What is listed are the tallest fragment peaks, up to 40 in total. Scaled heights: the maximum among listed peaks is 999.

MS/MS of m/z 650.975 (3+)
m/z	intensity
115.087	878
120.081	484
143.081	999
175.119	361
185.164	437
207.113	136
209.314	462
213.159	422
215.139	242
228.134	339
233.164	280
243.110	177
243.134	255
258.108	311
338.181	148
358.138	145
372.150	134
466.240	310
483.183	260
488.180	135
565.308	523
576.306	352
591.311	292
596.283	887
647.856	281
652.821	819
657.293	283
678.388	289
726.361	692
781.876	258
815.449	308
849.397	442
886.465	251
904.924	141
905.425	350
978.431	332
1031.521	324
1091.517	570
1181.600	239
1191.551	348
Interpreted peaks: {"y1": 175.119, "y2": 338.181, "y3": 466.240, "y4": 565.308, "y5": 678.388, "y6": 815.449, "y8": 1031.521, "y9": 1191.551, "y9^2": 596.283, "y10^2": 652.821, "y11^2": 726.361, "y14^2": 904.924, "b2": 143.081, "b3": 258.108, "b4": 372.150, "y12-NH3^2": 781.876, "b5-NH3": 483.183, "a2": 115.087, "LV-CO internal": 185.164, "LV internal": 213.159, "VQ internal": 228.134, "NQ internal": 243.110, "DNQ internal": 358.138, "imm(F)": 120.081}
Shortlist:
1. AADNQFIC(+57.02)SEHLVQYR	very high
Molecular formula: C84H127N25O27S
Calculated mass: 1949.9054 Da
Share of listed intensity explained: 67%
Backbone bonds with an ion: 13 of 15
Protein: Cyclic nucleotide-binding protein (BSQ49_09200, A0A3Q8CA02)
Protein positions: 44-59
Neutral mass: 1949.903 Da
Order taken from the database: S9-E10

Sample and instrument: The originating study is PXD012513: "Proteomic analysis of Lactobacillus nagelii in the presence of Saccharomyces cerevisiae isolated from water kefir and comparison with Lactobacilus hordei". Sample details: organism: Liquorilactobacillus hordei; strain: TMW 1.1822; material: whole culture cells; treatment: none (single culture); time: 10 hour; medium: water kefir medium. Cleaved with trypsin. Tandem mass spectra were obtained on Q Exactive HF by means of HCD fragmentation.